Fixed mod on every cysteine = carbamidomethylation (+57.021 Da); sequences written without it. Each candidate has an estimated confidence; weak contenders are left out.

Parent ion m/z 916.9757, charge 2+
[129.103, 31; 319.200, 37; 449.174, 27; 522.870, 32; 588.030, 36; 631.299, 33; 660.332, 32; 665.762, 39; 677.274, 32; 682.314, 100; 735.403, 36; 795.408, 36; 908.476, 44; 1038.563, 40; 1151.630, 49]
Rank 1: ITDSAGHILYAKEDATK (highly likely)
Mods: none
Chemical formula: C80H129N21O28
Precursor error: +2.9 ppm
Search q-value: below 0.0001
Organism: Mus musculus
Precursor neutral mass: 1831.937 Da
Stretches of unproven order: I1-H7, Y10-D14, A15-K17
Peak assignments: 129.103: y1-H2O, 319.200: y3, 682.314: b7, 795.408: b8, 908.476: b9, 1038.563: y9, 1151.630: y10

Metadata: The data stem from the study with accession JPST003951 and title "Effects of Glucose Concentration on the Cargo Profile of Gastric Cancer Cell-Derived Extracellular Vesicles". The sample derives from Mus musculus. Conditions of this sample: strain: GAN-KP gastric cancer cells; material: extracellular vesicles from conditioned medium. Digested with trypsin. Measurements were performed with Q Exactive as the instrument.